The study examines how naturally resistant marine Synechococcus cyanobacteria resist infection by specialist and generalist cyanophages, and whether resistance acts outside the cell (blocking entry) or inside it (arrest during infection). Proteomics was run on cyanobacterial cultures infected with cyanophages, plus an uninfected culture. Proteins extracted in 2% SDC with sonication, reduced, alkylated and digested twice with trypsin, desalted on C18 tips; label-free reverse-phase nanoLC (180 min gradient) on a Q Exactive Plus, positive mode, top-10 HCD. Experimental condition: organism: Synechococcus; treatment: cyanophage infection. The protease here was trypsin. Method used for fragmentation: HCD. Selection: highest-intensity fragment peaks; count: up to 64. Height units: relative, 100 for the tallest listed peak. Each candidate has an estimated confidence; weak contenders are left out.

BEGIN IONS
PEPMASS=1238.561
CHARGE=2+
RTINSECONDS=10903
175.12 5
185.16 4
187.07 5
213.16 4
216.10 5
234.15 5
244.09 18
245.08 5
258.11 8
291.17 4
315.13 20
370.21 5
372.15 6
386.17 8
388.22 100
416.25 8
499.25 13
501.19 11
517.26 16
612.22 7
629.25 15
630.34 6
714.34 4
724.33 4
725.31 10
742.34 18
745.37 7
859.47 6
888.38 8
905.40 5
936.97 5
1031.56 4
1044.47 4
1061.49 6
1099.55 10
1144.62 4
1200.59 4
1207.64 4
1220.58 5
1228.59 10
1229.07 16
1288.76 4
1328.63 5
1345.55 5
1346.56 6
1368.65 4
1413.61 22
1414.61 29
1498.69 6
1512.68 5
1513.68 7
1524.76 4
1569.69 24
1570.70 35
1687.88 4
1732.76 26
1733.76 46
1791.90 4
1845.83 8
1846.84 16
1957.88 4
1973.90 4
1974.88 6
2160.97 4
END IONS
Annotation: y4 388.22, b3 315.13, b2 244.09, b7 742.34, y5 517.26, b6 629.25, y5-18 499.25, b5 501.19, b7-17 725.31, internal AGEQ 386.17, b8-17 888.38, internal EQ 258.11, b6-17 612.22, y7 745.37, b10 1061.49, b4 372.15, y6 630.34, y2 234.15, internal GE 187.07, y4-18 370.21, b8 905.40, a2 216.10, b7-18 724.33, y3 291.17, b10-17 1044.47, a7 714.34
Call: NEAGEQIYGVCSTYLCDIEPGSK
Conf.: 99%
Mods: none | Elemental formula: C105H162N26O39S2 | Theoretical neutral mass: 2475.0934 Da | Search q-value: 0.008 | Observed mass: 2475.107 Da | Order not shown by the fragments: N1-E2, G9-V10, C11-C16, S22-K23